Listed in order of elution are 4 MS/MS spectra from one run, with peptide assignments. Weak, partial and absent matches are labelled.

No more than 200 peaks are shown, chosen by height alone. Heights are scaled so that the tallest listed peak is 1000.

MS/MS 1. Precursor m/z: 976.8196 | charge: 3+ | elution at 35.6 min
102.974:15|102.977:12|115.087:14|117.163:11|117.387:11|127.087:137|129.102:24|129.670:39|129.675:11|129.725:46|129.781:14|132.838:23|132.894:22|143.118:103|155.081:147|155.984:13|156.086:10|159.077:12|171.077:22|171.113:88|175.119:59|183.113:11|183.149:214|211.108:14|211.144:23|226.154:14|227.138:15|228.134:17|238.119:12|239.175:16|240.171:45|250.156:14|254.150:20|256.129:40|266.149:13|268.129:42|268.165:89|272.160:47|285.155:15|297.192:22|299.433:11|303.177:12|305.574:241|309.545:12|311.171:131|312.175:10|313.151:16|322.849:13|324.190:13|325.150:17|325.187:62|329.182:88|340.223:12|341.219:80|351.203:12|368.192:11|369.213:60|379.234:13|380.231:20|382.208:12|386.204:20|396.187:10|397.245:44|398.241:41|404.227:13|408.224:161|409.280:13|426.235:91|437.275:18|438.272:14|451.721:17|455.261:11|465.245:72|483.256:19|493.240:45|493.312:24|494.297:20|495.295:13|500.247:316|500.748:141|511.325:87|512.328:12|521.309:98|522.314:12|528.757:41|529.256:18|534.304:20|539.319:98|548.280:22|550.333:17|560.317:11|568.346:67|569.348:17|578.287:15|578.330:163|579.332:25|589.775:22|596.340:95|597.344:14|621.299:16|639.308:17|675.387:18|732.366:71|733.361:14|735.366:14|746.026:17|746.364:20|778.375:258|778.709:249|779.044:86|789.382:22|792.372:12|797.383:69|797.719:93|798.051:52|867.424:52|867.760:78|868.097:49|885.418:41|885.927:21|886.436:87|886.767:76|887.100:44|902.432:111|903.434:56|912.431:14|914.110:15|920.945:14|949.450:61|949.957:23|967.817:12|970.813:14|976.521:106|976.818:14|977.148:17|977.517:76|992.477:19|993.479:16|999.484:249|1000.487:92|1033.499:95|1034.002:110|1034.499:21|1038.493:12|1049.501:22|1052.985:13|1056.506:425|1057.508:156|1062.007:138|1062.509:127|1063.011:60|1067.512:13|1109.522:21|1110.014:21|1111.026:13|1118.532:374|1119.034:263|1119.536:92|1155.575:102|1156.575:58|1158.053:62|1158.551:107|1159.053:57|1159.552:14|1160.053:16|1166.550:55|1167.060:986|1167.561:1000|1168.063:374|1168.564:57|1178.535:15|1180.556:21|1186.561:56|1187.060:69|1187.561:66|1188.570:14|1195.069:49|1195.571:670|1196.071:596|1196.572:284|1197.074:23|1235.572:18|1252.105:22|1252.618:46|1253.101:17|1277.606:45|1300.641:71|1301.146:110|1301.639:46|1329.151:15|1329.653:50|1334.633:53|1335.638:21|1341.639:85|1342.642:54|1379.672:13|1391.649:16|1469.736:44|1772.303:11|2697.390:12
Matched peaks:
127.087  internal GP-CO
143.118  a2
155.081  internal GP
156.086  internal GP isotope
159.077  internal TG
171.077  internal P(ox)G
171.113  b2
175.119  y1
183.113  internal PP(ox)-CO
183.149  internal PI-CO
211.108  internal PP(ox)
211.144  internal PI
238.119  internal TGP-H2O
254.150  b3-H2O
256.129  internal TGP
268.129  internal GPP(ox)
268.165  internal GPI
272.160  b3
303.177  y3
311.171  b4-H2O
312.175  b4-H2O isotope
325.150  internal GPP(ox)G
325.187  internal GPIG
329.182  b4
369.213  internal LTGP
396.187  internal P(ox)GPAG
398.241  a5
404.227  y4
408.224  b5-H2O
426.235  b5
451.721  y10^2
493.240  internal PP(ox)GPAG
500.247  y11^2
500.748  y11^2 isotope
511.325  a6
512.328  a6 isotope
521.309  b6-H2O
522.314  b6-H2O isotope
528.757  y12^2
529.256  y12^2 isotope
539.319  b6
548.280  y6
568.346  a7
569.348  a7 isotope
578.287  y13^2
578.330  b7-H2O
579.332  b7-H2O isotope
596.340  b7
597.344  b7 isotope
675.387  b8-H2O
732.366  y8
735.366  y16^2
789.382  y9
885.418  y19^2
885.927  y19^2 isotope
886.436  y30^3
886.767  y30^3 isotope
887.100  y30^3 2nd isotope
902.432  y10
903.434  y10 isotope
912.431  y20-NH3^2
920.945  y20^2
949.450  y21^2
949.957  y21^2 isotope
970.813  prec-H2O^3
976.818  prec^3
977.148  prec^3 isotope
999.484  y11
1000.487  y11 isotope
1033.499  y23^2
1034.002  y23^2 isotope
1034.499  y23^2 2nd isotope
1038.493  y12-H2O
1056.506  y12
1057.508  y12 isotope
1062.007  y24^2
1062.509  y24^2 isotope
1063.011  y24^2 2nd isotope
1109.522  y25-H2O^2
1110.014  y25-H2O^2 isotope
1118.532  y25^2
1119.034  y25^2 isotope
1119.536  y25^2 2nd isotope
1155.575  y13
1156.575  y13 isotope
1158.053  y26-H2O^2
1158.551  y26-NH3^2
1159.053  y26-NH3^2 isotope
1159.552  y26-NH3^2 2nd isotope
1160.053  y26-NH3^2 3rd isotope
1167.060  y26^2
1167.561  y26^2 isotope
1168.063  y26^2 2nd isotope
1168.564  y26^2 3rd isotope
1186.561  y27-H2O^2
1187.060  y27-H2O^2 isotope
1187.561  y27-H2O^2 2nd isotope
1195.571  y27^2
1196.071  y27^2 isotope
1196.572  y27^2 2nd isotope
1197.074  y27^2 3rd isotope
1252.105  y28^2
1300.641  y29^2
1301.146  y29^2 isotope
1301.639  y29^2 2nd isotope
1329.151  y30^2
1341.639  y15
1342.642  y15 isotope
1379.672  y31^2
1469.736  y16
Candidate: GLTGPIGPP(ox)GPAGANGEKGEVGPP(ox)GPSGSTGAR (prob. 0.75)

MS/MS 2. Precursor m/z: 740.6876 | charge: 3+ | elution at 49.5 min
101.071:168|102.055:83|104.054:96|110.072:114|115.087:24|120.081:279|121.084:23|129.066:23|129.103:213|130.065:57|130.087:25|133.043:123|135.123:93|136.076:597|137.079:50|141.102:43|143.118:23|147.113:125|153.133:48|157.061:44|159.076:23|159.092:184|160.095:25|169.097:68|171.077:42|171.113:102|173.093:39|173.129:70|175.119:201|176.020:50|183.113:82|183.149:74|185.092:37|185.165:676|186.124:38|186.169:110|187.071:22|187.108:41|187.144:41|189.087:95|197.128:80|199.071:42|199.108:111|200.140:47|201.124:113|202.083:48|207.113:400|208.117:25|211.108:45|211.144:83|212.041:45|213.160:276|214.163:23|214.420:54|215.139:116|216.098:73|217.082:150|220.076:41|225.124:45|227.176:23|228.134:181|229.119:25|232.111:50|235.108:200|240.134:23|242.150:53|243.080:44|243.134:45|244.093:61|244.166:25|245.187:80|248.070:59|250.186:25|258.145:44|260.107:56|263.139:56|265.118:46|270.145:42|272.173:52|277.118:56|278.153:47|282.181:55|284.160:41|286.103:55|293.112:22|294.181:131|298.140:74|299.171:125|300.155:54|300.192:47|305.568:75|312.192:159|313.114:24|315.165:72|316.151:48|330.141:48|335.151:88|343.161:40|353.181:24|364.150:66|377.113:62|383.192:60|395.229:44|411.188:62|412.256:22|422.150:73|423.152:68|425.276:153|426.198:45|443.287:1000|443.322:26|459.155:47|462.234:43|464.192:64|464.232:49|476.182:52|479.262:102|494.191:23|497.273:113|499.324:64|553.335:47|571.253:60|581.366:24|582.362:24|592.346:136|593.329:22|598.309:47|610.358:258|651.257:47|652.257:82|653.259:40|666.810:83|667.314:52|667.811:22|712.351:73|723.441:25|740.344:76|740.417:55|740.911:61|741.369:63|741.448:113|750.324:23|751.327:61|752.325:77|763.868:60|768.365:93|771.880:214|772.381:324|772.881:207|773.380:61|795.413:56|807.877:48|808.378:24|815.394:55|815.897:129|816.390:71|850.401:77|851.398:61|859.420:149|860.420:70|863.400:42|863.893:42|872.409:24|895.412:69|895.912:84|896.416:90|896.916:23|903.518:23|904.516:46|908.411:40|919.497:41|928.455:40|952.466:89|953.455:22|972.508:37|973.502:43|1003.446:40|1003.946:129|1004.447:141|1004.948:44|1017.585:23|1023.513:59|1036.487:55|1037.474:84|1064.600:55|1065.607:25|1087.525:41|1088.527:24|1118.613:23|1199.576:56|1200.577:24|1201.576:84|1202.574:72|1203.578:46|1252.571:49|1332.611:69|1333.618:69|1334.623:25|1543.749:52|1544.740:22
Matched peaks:
101.071  imm(Q)
102.055  imm(E)
104.054  imm(M)
129.103  y1-H2O
130.087  y1-NH3
136.076  imm(Y)
137.079  imm(Y) isotope
147.113  y1
159.092  imm(W)
160.095  imm(W) isotope
207.113  a2
208.117  a2 isotope
235.108  b2
278.153  y2
364.150  b3
464.232  y3
807.877  y13^2
808.378  y13^2 isotope
863.400  y14-NH3^2
908.411  y7
928.455  y15^2
1003.446  b9-NH3
1004.447  b9-NH3 isotope
1199.576  y9
1200.577  y9 isotope
Candidate: AYELQSDNVYKSDLEWMK with an M+1 precursor (prob. 0.60)

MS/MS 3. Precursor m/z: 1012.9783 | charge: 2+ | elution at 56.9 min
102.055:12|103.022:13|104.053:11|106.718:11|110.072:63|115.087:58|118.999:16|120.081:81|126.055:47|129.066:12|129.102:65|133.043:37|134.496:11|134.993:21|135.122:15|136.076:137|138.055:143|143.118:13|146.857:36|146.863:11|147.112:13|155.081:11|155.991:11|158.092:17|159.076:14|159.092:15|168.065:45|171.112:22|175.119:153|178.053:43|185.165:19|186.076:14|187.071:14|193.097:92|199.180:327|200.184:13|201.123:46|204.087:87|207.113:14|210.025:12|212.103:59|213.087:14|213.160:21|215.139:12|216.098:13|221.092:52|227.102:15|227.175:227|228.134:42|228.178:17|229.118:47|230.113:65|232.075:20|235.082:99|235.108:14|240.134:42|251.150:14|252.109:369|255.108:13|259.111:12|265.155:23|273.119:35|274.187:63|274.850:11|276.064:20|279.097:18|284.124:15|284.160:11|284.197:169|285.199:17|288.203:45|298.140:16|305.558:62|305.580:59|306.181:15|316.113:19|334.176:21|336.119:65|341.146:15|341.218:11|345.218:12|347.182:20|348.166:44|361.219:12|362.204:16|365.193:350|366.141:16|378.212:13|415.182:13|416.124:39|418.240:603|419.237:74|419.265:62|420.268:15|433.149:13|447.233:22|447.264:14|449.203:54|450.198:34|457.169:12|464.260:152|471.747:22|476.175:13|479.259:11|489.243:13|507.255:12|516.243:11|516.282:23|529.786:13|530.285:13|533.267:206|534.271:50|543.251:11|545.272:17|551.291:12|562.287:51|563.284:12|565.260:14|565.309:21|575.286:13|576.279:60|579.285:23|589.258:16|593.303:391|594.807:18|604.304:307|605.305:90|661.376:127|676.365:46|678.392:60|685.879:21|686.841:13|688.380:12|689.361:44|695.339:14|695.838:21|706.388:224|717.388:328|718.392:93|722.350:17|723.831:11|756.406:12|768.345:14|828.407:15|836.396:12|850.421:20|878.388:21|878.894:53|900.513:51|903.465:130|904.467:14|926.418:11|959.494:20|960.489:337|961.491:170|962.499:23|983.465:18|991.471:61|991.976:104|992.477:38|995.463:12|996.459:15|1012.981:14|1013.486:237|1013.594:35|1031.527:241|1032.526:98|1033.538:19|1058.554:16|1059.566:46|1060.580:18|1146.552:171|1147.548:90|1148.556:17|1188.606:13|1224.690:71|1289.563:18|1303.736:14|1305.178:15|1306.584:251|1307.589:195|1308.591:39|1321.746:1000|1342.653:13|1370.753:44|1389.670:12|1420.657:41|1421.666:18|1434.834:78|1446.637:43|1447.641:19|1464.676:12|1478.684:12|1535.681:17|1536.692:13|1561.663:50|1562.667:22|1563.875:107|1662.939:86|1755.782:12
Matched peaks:
133.043  imm(C(cam))
136.076  imm(Y)
158.092  y1-NH3
159.092  imm(W)
175.119  y1
199.180  a2
200.184  a2 isotope
227.175  b2
228.178  b2 isotope
274.187  y2
284.197  b3
285.199  b3 isotope
334.176  internal LGY
336.119  internal GYD
361.219  y3
418.240  y4
419.265  a4
420.268  a4 isotope
447.264  b4
449.203  internal LGYD
471.747  y9-H2O^2
516.243  y5-NH3
533.267  y5
534.271  y5 isotope
562.287  b5
604.304  y6
605.305  y6 isotope
717.388  y7
718.392  y7 isotope
903.465  y8
904.467  y8 isotope
960.489  y9
961.491  y9 isotope
962.499  y9 2nd isotope
1031.527  y10
1032.526  y10 isotope
1033.538  y10 2nd isotope
1146.552  y11
1147.548  y11 isotope
1148.556  y11 2nd isotope
1289.563  b11-H2O
1306.584  y12
1307.589  y12 isotope
1308.591  y12 2nd isotope
1420.657  b12
1421.666  b12 isotope
Candidate: LLGYDRC(cam)DAGWLADGSVR with an M+1 precursor (prob. 0.90)
Formula: C87H134N26O28S
Protein: Hyaluronan and proteoglycan link protein 1 (Hapln1, Q9QUP5)
Protein's organism: Mus musculus

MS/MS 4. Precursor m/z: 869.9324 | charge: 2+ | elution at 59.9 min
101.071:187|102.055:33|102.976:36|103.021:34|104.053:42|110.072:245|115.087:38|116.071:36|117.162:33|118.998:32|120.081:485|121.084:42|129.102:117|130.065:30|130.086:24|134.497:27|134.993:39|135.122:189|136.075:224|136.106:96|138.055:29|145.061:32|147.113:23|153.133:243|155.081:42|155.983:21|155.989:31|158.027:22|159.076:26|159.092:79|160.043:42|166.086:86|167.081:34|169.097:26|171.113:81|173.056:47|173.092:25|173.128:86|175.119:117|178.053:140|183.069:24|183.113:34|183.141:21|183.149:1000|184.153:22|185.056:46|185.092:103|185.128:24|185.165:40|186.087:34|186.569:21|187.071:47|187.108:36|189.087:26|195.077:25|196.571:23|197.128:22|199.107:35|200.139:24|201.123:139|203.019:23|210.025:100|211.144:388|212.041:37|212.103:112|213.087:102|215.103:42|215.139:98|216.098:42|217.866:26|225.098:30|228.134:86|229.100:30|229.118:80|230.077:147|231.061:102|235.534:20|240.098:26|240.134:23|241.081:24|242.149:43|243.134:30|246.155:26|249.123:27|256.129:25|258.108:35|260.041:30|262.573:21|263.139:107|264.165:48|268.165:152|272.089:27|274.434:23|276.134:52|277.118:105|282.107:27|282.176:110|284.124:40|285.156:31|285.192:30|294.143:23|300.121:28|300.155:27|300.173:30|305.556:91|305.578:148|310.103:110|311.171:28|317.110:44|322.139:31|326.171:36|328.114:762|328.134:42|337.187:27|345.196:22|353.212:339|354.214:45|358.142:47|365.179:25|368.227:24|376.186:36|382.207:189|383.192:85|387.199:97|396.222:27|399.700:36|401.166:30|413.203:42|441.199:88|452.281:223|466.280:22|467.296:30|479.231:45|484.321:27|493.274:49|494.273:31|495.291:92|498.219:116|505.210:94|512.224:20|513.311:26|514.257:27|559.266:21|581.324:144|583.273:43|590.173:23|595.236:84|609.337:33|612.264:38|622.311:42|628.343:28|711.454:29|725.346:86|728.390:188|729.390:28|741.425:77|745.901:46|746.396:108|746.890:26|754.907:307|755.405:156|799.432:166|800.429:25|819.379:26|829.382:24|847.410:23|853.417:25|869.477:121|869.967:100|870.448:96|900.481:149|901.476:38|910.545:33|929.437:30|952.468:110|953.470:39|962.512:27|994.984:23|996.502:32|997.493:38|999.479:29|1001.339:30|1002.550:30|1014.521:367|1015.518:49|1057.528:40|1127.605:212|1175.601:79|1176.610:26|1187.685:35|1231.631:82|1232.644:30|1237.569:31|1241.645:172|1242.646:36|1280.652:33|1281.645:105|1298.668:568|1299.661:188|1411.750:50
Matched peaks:
102.055  imm(E)
120.081  imm(F)
121.084  imm(F) isotope
135.122  y1-H2O
136.106  y1-NH3
153.133  y1
155.081  internal TA-H2O
171.113  internal IG
173.092  internal TA
183.149  internal PI-CO
184.153  internal PI-CO isotope
185.092  internal DP-CO
200.139  internal NL-CO
201.123  internal EV-CO
211.144  internal PI
213.087  internal DP
216.098  internal NT
228.134  internal NL
229.118  internal EV
231.061  b2
249.123  internal FE-CO
264.165  y2-H2O
268.165  internal PIG
277.118  internal FE
282.176  y2
285.156  internal IGN
300.121  a3
300.155  internal EVA
310.103  b3-H2O
326.171  internal DPI
328.114  b3
353.212  y3
354.214  y3 isotope
376.186  internal FEV
382.207  internal PIGN
383.192  internal DPIG
413.203  a4
441.199  b4
452.281  y4
495.291  internal PIGNL
498.219  b5
581.324  y5
595.236  b6-NH3
609.337  internal PIGNLN
612.264  b6
725.346  b7
728.390  y6
729.390  y6 isotope
745.901  y14-H2O^2
746.396  y14-NH3^2
754.907  y14^2
755.405  y14^2 isotope
799.432  y7
800.429  y7 isotope
900.481  y8
996.502  y9-H2O
997.493  y9-NH3
1014.521  y9
1015.518  y9 isotope
1127.605  y10
1241.645  y11
1242.646  y11 isotope
1280.652  y12-H2O
1281.645  y12-NH3
1298.668  y12
1299.661  y12 isotope
1411.750  y13
Candidate: DDPIGNLNTAFEVAEK(+6) (prob. 0.99)
Formula: C69[13C]6H117N19O28
Precursor error: -0.8 ppm
Protein: Alpha-actinin-3 (Actn3, O88990)
Protein's organism: Mus musculus

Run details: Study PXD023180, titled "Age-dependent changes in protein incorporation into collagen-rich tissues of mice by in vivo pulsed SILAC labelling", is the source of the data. The sample material stems from Mus musculus. Conditions of this sample: treatment: pulsed SILAC heavy lysine diet. Protease used: trypsin. Frag. method: HCD.